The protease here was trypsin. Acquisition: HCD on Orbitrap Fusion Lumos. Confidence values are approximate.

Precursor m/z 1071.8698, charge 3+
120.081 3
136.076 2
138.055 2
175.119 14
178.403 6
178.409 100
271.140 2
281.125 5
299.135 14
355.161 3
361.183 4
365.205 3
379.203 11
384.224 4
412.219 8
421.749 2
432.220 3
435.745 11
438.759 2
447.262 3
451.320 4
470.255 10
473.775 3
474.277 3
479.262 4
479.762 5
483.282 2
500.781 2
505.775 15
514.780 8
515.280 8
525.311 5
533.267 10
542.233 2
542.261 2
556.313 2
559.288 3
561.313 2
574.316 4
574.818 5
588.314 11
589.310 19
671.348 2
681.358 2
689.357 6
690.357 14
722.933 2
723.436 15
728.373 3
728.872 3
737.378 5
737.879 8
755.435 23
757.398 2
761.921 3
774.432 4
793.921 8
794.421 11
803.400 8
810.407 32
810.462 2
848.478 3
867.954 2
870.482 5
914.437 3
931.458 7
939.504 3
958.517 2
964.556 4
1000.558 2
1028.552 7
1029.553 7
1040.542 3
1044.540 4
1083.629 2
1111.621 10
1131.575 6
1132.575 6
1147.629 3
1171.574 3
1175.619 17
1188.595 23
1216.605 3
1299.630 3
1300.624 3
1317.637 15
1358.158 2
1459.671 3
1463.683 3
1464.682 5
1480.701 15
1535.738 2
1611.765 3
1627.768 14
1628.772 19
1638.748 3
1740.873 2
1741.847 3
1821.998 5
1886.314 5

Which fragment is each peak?
ion	m/z
Imm-F	120.081
Imm-Y	136.076
y1	175.119
int(NGV)	271.140
int(PSN-H2O)	281.125
int(PSN)	299.135
y3	361.183
b4 2+	379.203
int(PSNI)	412.219
y4	432.220
b5 2+	435.745
b6-H2O 2+	470.255
b6 2+	479.262
b7-H2O 2+	505.775
b7 2+	514.780
b7 2+ 13C	515.280
b2-CH4SO	525.311
y5	533.267
int(PSNIF)	559.288
a2	561.313
b8 2+	588.314
b2	589.310
y7-H2O	671.348
y7	689.357
b11-H2O 2+	728.373
b11-H2O 2+ 13C	728.872
b11 2+	737.378
b11 2+ 13C	737.879
b4	757.398
b12 2+	793.921
b12 2+ 13C	794.421
y8	803.400
b5	870.482
y9-NH3	914.437
y9	931.458
b6-H2O	939.504
b7-CH4SO	964.556
a7	1000.558
b7	1028.552
b7 13C	1029.553
y10	1044.540
b8-CH4SO	1111.621
y11	1131.575
y11 13C	1132.575
a8	1147.629
y12-NH3	1171.574
b8	1175.619
y12	1188.595
y13-H2O	1299.630
y13-H2O 13C	1300.624
y13	1317.637
y14-NH3	1463.683
y14	1480.701
y15	1627.768
y15 13C	1628.772

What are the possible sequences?
[TMTpro]-M[Oxidation]HPALSAFPSNIFYEGSLQNGVTAADR 99%

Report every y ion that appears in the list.
y1, y3, y4, y5, y7, y8, y9, y10, y11, y12, y13, y14 and y15.

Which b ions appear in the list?
b2, b4, b5, b6, b7, b8, b11 and b12.

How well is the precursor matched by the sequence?
The theoretical value, m/z 1071.8701, yields a relative error of -0.3 ppm.

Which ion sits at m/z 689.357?
m/z 689.357 corresponds to y7, i.e. the last 7 residues (GVTAADR), charge 1+.